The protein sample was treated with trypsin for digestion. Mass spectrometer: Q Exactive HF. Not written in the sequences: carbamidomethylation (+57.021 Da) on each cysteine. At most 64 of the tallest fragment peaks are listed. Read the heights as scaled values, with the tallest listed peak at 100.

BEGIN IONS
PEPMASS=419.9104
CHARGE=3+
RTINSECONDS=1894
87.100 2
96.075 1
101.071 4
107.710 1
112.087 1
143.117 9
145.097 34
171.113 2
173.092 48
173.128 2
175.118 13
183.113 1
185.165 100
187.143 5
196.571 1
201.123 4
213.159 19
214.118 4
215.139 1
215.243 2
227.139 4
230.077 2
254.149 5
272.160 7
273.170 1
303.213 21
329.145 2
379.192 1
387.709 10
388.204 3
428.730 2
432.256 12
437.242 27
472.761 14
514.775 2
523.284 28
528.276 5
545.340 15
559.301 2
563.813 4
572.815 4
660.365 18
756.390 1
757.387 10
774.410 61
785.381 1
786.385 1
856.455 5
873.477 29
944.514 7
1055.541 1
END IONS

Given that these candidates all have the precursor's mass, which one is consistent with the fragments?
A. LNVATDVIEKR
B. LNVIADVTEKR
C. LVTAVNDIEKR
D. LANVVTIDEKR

The answer is C.

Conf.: 99%
Identified fragments: y1 (175.118); y2 (303.213); y3 (432.256); y4 (545.340); y4++ (273.170); y5 (660.365); y6 (774.410); y6++ (387.709); y7 (873.477); y7++ (437.242); y8 (944.514); y8++ (472.761); y9++ (523.284); y10++ (572.815); b2 (213.159); y6-NH3 (757.387); y6-NH3++ (379.192); y7-NH3 (856.455); y7-NH3++ (428.730); y9-NH3++ (514.775); y10-H2O++ (563.813); a2 (185.165); AV-CO internal (143.117); TA-CO internal (145.097); AV internal (171.113); TA internal (173.092); VT-CO internal (173.128); VT-H2O internal (183.113); VT internal (201.123); VN internal (214.118); ND internal (230.077); VTA-H2O internal (254.149); VTA internal (272.160); VND internal (329.145); immonium R-NH3 (112.087)